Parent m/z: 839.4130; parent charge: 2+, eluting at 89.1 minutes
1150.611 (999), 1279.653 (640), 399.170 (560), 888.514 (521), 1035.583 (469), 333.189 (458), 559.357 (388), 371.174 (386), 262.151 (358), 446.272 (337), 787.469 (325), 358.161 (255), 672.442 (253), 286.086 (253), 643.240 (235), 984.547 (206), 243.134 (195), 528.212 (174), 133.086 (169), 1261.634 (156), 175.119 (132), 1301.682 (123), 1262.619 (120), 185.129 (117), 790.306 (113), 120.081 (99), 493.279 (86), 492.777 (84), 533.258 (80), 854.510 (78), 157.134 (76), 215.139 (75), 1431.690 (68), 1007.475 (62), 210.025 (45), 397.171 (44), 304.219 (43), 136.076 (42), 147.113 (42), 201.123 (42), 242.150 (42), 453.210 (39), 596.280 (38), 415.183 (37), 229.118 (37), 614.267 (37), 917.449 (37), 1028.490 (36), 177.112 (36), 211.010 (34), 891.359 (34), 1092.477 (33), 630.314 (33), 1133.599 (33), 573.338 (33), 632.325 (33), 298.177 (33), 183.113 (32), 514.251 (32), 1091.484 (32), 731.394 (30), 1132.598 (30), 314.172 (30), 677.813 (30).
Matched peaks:
| m/z | ion |
|---|---|
| 1150.61 | y10 |
| 1279.65 | y11 |
| 399.17 | b4 |
| 888.51 | y8 |
| 1035.58 | y9 |
| 333.19 | y3 |
| 559.36 | y5 |
| 371.17 | a4 |
| 262.15 | y2 |
| 446.27 | y4 |
| 787.47 | y7 |
| 358.16 | internal-LED |
| 672.44 | y6 |
| 286.09 | b3 |
| 643.24 | b6 |
| 243.13 | internal-LE |
| 528.21 | b5 |
| 1261.63 | y11-18 |
| 175.12 | y1 |
| 1262.62 | y11-17 |
| 185.13 | internal-AL |
| 790.31 | b7 |
| 120.08 | imm F |
| 157.13 | internal-AL-28 |
| 215.14 | internal-LE-28 |
| 201.12 | internal-DI-28 |
| 229.12 | internal-DI |
| 891.36 | b8 |
| 1133.60 | y10-18 13C |
| 1132.60 | y10-18 |
| 314.17 | internal-ALE |
Peptide: C[Pyro-carbamidomethyl]AALEDFTDILLASR (70%)
Measured neutral mass: 1676.811 Da

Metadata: The sample was obtained from Synechocystis sp. PCC 6803 substr. GT-I. Conditions of this sample: strain: PCC 6803 substrain GT-I; material: cells; medium: BG-11; setting: turbidostat photobioreactor, artificial day-night light regime, 7% CO2. Peptides were generated by digestion with trypsin. Peptides were fragmented with HCD and the spectra were recorded on Q Exactive HF.